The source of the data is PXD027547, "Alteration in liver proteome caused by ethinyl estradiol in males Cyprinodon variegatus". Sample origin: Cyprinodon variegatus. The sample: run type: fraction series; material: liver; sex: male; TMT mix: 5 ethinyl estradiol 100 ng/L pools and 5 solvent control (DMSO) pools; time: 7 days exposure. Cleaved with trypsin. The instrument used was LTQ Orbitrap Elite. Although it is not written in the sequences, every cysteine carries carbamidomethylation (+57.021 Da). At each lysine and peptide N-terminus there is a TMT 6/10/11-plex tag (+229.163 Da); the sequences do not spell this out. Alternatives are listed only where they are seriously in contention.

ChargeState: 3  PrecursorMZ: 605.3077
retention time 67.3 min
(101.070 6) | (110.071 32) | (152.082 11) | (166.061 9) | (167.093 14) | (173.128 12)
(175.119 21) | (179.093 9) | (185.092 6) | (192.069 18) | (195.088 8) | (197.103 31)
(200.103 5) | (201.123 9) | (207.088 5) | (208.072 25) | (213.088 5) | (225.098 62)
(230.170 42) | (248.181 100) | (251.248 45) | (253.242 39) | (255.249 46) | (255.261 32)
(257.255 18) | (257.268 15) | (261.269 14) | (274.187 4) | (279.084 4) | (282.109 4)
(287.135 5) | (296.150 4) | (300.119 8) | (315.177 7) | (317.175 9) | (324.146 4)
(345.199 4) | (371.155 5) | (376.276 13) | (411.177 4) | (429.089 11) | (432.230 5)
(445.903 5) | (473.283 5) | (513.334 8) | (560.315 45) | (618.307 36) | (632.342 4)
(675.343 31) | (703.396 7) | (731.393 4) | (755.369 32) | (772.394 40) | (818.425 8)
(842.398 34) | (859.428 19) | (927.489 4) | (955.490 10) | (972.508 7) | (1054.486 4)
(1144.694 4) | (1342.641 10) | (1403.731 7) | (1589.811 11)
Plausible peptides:
1. SHWSDLSPDSAQVR - 99%
Explained intensity: 35% | Cleavages seen: 8 of 13 | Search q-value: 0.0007 | Species: Cyprinodon variegatus | Observed mass: 1812.901 Da | Order taken from the database: S1-D5, A11-Q12
Peak annotations:
| m/z | ion |
|---|---|
| 175.119 | y1 +R |
| 274.187 | y2 +V |
| 473.283 | y4 +AQ |
| 560.315 | y5 +S |
| 675.343 | y6 +D |
| 772.394 | y7 +P |
| 859.428 | y8 +S |
| 972.508 | y9 +L |
| 842.398 | b5 |
| 955.490 | b6 +L |
| 755.369 | y7-NH3 |
| 1342.641 | y12-H2O |
| 927.489 | a6 |
| 282.109 | int(SPD-H2O) |
| 287.135 | int(SAQ) |
| 300.119 | int(SPD) |
| 371.155 | int(PDSA) |
| 411.177 | int(HWS) |
| 101.070 | immonium Q |
| 110.071 | immonium H |
| 230.170 | intact tag |